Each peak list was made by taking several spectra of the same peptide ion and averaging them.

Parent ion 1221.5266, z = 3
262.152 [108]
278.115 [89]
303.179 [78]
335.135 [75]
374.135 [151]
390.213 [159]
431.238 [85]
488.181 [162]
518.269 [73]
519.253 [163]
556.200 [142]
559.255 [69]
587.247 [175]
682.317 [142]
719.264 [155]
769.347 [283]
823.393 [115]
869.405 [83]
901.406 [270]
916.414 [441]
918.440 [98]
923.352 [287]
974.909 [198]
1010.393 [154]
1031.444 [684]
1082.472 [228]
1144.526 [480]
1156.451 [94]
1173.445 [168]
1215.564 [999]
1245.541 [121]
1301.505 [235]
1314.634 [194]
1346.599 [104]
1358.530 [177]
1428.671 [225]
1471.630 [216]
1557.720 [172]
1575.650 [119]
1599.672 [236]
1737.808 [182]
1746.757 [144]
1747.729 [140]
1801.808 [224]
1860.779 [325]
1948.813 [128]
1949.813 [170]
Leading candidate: HDTSDYGFSYGAGLQFN[+0.9840]PM[+15.9949]ENVALDFSYEQSR 0.99
Molecular formula: C161H224N40O57S
Backbone bonds with an ion: 23 of 31
Organism: Escherichia coli
Order not shown by the fragments: H1-D5, G7-F8, G11-A12, P18-M19, S31-R32
Marked peaks: 262.152 = y2 | 374.135 = int(PM[+15.9949]E) | 390.213 = y3 | 488.181 = int(PM[+15.9949]EN) | 519.253 = y4 | 556.200 = b5 | 587.247 = int(PM[+15.9949]ENV) | 682.317 = y5 | 719.264 = b6 | 769.347 = y6 | 869.405 = y15-64(2+) | 901.406 = y15(2+) | 916.414 = y7 | 923.352 = b8 | 1010.393 = b9 | 1031.444 = y8 | 1144.526 = y9 | 1173.445 = b10 | 1215.564 = y10 | 1301.505 = b12 | 1314.634 = y11 | 1358.530 = b13 | 1428.671 = y12 | 1471.630 = b14 | 1557.720 = y13 | 1599.672 = b15 | 1737.808 = y15-64 | 1746.757 = b16 | 1801.808 = y15

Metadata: The biological source of the sample is Escherichia coli. Fragmentation used: HCD.